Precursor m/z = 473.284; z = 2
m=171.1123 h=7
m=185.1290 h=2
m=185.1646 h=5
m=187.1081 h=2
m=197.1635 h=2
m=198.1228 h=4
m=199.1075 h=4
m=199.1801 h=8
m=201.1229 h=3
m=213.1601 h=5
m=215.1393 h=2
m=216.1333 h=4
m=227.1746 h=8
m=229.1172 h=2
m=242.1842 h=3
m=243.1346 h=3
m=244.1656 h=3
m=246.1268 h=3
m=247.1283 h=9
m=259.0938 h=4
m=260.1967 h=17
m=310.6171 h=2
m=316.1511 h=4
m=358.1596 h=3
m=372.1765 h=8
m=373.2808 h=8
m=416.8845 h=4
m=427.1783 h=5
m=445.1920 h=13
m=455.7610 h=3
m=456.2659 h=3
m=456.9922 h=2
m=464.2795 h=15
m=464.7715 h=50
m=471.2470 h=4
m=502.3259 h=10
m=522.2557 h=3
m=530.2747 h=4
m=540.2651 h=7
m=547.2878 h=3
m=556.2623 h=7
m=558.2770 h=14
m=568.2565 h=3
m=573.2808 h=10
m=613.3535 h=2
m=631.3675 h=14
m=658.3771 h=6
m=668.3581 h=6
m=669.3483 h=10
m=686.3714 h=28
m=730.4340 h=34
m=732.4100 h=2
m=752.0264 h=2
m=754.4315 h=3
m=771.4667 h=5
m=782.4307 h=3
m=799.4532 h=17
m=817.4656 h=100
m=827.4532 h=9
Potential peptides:
* KSVEELIK: fairly confident, 95%
Molecular formula: C42H76N10O14 | Intensity explained: 79% | Bond coverage: 7 of 7
Explained peaks:
m=171.1123 h=7 unassigned
m=185.1290 h=2 unassigned
m=185.1646 h=5 unassigned
m=187.1081 h=2 internal SV
m=197.1635 h=2 unassigned
m=198.1228 h=4 b2-H2O
m=199.1075 h=4 b2-NH3
m=199.1801 h=8 internal LI-CO
m=201.1229 h=3 internal VE-CO
m=213.1601 h=5 unassigned
m=215.1393 h=2 internal EL-CO
m=216.1333 h=4 b2
m=227.1746 h=8 internal LI
m=229.1172 h=2 internal VE
m=242.1842 h=3 y2-H2O
m=243.1346 h=3 internal EL
m=244.1656 h=3 unassigned
m=246.1268 h=3 unassigned
m=247.1283 h=9 unassigned
m=259.0938 h=4 internal EE
m=260.1967 h=17 y2
m=310.6171 h=2 unassigned
m=316.1511 h=4 internal SVE
m=358.1596 h=3 internal VEE
m=372.1765 h=8 internal EEL
m=373.2808 h=8 y3
m=416.8845 h=4 unassigned
m=427.1783 h=5 unassigned
m=445.1920 h=13 internal SVEE
m=455.7610 h=3 unassigned
m=456.2659 h=3 unassigned
m=456.9922 h=2 unassigned
m=464.2795 h=15 precursor-H2O^2
m=464.7715 h=50 precursor-NH3^2
m=471.2470 h=4 internal VEEL
m=502.3259 h=10 y4
m=522.2557 h=3 unassigned
m=530.2747 h=4 unassigned
m=540.2651 h=7 unassigned
m=547.2878 h=3 unassigned
m=556.2623 h=7 b5-NH3
m=558.2770 h=14 unassigned
m=568.2565 h=3 unassigned
m=573.2808 h=10 b5
m=613.3535 h=2 y5-H2O
m=631.3675 h=14 y5
m=658.3771 h=6 a6
m=668.3581 h=6 b6-H2O
m=669.3483 h=10 b6-NH3
m=686.3714 h=28 b6
m=730.4340 h=34 y6
m=732.4100 h=2 unassigned
m=752.0264 h=2 unassigned
m=754.4315 h=3 unassigned
m=771.4667 h=5 unassigned
m=782.4307 h=3 b7-NH3
m=799.4532 h=17 b7
m=817.4656 h=100 y7
m=827.4532 h=9 unassigned

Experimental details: Sampled organism(s): Aquifex aeolicus. Conditions of this sample: strain: VF5; material: cells; medium: SME mineral medium with H2/CO2 and thiosulfate; time: late exponential phase; extract: soluble fraction. Protein cleavage by trypsin. MS2 spectra: HCD, acquired on Q Exactive.